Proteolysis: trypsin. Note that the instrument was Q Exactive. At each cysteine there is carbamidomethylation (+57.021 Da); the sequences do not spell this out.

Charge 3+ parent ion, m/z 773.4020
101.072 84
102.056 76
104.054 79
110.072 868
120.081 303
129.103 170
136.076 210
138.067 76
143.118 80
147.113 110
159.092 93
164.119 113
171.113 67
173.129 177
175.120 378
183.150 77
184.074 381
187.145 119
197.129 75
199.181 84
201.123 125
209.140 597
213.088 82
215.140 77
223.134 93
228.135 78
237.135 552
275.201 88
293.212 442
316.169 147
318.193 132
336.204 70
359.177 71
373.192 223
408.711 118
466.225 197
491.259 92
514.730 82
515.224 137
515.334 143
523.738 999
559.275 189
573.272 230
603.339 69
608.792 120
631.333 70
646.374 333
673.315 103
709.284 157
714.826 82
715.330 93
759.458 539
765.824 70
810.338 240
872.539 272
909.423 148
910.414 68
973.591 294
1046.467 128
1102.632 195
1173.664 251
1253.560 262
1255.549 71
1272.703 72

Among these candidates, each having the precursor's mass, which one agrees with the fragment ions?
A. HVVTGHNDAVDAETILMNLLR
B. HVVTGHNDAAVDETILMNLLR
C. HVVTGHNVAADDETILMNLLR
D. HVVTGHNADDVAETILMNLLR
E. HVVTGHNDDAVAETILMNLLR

Option D, HVVTGHNADDVAETILMNLLR. Count the b and y ions that match: 17 for A, 15 for B, 14 for C, 20 for D and 18 for E.

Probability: 0.99
Interpreted peaks: 523.738 [b10++] | 110.072 [immonium H] | 209.140 [a2] | 237.135 [b2] | 759.458 [y6] | 175.120 [y1] | 646.374 [y5] | 973.591 [y8] | 872.539 [y7] | 1173.664 [y10] | 573.272 [b11++] | 373.192 [b7++] | 466.225 [b9++] | 1102.632 [y9] | 173.129 [internal VT-CO] | 316.169 [b6++] | 515.334 [y4] | 515.224 [b10-NH3++] | 318.193 [b3-H2O] | 1046.467 [b10] | 201.123 [internal VT] | 608.792 [b12++] | 187.145 [internal TI-CO] | 408.711 [b8++] | 673.315 [b13++] | 715.330 [b14-NH3++] | 714.826 [b14-H2O++] | 514.730 [b10-H2O++] | 143.118 [internal VA-CO] | 104.054 [immonium M] | 228.135 [internal NL] | 215.140 [internal TI] | 102.056 [immonium E] | 197.129 [internal TI-H2O] | 359.177 [internal LMN] | 336.204 [b3] | 631.333 [b6] | 603.339 [a6] | 171.113 [internal VA]